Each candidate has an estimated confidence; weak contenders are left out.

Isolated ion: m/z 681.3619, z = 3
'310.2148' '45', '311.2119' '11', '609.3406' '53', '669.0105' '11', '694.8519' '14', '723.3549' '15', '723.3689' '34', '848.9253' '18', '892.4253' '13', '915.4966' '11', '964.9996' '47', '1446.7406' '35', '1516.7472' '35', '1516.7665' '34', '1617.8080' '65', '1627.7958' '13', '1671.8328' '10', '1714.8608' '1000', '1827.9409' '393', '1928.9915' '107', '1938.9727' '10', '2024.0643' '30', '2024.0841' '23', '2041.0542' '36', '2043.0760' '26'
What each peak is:
1714.8608	y15
1827.9409	y16
1928.9915	y17
1617.8080	y14
609.3406	y5
964.9996	y17^2
310.2148	b3-H2O
1516.7472	y13
723.3689	y12^2
848.9253	y15-H2O^2
694.8519	y11^2
First choice: LTLPTAGFRDFVDGTLYR
Match probability: 0.90
Modified residues: none; Chemical formula: C94H144N24O27; Theoretical neutral mass: 2041.0633 Da; Precursor mass error: +0.3 ppm; Explained intensity: 87%; Cleavages seen: 8 of 17; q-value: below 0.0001; From protein: Uncharacterized protein (D1632_14965, A0A3M7LBG2); Organism: Chryseobacterium nematophagum; Residues the ladder does not order: F8-D13, G14-R18

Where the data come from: Taxonomy: Chryseobacterium nematophagum. Sample details: material: culture supernatant (secreted proteins); genotype: wild type; time: overnight culture; extract: TCA precipitation. The proteins had been digested by trypsin. Run on timsTOF HT.